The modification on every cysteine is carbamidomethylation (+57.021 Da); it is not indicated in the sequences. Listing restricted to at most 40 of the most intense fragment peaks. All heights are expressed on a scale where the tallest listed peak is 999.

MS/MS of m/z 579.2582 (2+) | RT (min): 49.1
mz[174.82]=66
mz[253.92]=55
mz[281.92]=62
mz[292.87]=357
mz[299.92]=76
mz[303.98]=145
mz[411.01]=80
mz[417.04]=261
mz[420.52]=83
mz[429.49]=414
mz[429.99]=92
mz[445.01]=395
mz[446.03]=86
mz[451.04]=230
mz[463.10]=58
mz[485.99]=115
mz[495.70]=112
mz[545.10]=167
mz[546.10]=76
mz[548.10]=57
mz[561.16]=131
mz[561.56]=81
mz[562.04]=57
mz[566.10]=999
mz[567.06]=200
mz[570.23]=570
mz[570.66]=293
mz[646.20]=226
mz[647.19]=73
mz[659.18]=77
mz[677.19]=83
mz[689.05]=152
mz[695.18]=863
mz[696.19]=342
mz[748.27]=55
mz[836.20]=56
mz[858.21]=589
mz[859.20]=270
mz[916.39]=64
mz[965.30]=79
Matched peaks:
303.98 → y2 +ER
451.04 → y3 +F
566.10 → y4 +D
695.18 → y5 +E
858.21 → y6 +Y
429.49 → y6^2
485.99 → y7^2 +I
299.92 → b3 +EGI
463.10 → b4 +Y
548.10 → y4-H2O
677.19 → y5-H2O
420.52 → y6-H2O^2
281.92 → b3-H2O
445.01 → b4-H2O
689.05 → b6-H2O
836.20 → b7-H2O
965.30 → b8-H2O
570.23 → precursor-H2O^2
446.03 → b4-H2O 13C
567.06 → y4 13C
696.19 → y5 13C
859.20 → y6 13C
Call: EGIYEDFER, probability 99%
Modified residues: none
Molecular formula: C51H72N12O19
Error: -1.6 ppm
Matched intensity: 72%
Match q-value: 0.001

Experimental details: The biological material was derived from Rhizobium cf. leguminosarum. Experimental condition: material: whole cell lysate; treatment: sulfoquinovose. Digestion enzyme: trypsin. The measurements used LTQ Orbitrap Elite as the mass spectrometer and CID for fragmentation. Fragment m/z values are accurate only to about 0.5.